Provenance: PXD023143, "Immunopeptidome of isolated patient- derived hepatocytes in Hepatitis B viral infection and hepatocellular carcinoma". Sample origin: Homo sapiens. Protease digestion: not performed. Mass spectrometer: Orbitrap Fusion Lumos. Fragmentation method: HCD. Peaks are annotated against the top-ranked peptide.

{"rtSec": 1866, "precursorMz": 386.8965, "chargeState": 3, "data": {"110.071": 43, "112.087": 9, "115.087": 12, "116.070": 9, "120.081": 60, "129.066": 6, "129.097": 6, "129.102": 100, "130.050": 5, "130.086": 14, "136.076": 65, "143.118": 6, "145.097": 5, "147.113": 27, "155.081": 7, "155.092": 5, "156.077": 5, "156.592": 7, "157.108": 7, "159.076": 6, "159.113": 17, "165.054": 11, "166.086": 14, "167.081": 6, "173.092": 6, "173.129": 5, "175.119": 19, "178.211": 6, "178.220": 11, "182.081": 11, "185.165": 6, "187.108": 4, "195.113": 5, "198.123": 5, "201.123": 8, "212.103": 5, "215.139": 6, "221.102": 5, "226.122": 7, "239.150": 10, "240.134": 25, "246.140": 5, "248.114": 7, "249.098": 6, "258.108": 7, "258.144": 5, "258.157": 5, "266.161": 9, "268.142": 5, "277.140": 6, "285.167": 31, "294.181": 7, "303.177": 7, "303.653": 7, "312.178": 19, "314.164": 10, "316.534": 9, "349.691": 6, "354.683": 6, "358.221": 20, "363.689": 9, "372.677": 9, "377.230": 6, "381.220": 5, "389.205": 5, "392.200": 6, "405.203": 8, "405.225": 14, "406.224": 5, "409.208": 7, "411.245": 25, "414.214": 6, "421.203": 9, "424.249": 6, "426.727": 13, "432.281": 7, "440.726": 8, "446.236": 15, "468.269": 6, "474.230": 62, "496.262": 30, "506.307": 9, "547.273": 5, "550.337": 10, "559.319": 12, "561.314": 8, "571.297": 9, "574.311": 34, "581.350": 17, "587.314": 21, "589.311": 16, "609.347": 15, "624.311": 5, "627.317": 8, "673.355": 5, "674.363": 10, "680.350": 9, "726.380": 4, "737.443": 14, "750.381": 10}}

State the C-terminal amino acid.
Phenylalanine (F).

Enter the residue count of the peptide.
Residue count: 9.

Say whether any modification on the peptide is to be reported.
No.

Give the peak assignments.
166.086 is y1 +F, 294.181 is y2 +K, 550.337 is y4 +KQ, 285.167 is b2 +RQ, 496.262 is b4 +PN, 609.347 is b5 +I, 737.443 is b6 +K, 268.142 is b2-NH3, 424.249 is b7-H2O++, 468.269 is a4, 581.350 is a5, 381.220 is precursor-NH3+++, 112.087 is immonium R-NH3, 120.081 is immonium F

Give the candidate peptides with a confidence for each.
RQPNIKQKF
Estimated probability: 99%
Probably mixed in: RTSEIYVHR [z=3] - 175.119 is y1, 258.157 is b2, 312.178 is y2, 411.245 is y3, 474.230 is b4, 574.311 is y4, 587.314 is b5, 750.381 is b6